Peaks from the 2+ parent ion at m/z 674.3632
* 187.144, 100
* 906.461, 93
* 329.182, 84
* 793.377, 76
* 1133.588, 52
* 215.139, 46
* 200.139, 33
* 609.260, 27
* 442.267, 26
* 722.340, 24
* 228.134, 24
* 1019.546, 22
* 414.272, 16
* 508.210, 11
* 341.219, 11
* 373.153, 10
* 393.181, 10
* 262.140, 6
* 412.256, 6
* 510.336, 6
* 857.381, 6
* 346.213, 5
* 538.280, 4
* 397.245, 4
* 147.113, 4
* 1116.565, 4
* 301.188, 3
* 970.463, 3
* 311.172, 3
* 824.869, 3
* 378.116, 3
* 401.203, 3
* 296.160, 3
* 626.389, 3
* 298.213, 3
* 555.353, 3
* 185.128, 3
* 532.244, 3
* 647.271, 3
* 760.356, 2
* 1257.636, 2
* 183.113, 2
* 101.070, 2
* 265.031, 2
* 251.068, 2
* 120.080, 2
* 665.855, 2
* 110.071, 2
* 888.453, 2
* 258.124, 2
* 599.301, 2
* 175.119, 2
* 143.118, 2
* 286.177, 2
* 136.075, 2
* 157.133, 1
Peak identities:
187.144,a2
906.461,y8
329.182,b3
793.377,y7
1133.588,y10
215.139,b2
200.139,int(LN-CO)
609.260,y5
442.267,b4
722.340,y6
228.134,int(LN)
1019.546,y9
414.272,a4
508.210,y4
341.219,int(LNI)
393.181,y3
262.140,y2
412.256,int(NIIA)
147.113,y1
1116.565,y10-NH3
301.188,a3
311.172,b3-H2O
401.203,int(AITD)
626.389,b6
298.213,int(IIA)
555.353,b5
185.128,int(IA)
665.855,p-NH3 2+
888.453,y8-H2O
286.177,int(AIT)
157.133,int(IA-CO)
Best match: TLNIIAITDMDK
Match probability: 0.99
Molecular formula: C58H102N14O20S
Precursor error: +0.2 ppm
Explained intensity: 90%
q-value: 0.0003
Stretches of unproven order: T1-L2

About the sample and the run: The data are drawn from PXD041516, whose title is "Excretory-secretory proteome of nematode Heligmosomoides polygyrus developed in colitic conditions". Origin (species): Heligmosomoides polygyrus bakeri. Recorded for this sample: material: excretory-secretory products; time: L4 stage (6 days post infection). The protease used was trypsin. The spectra were recorded on LTQ Orbitrap Elite.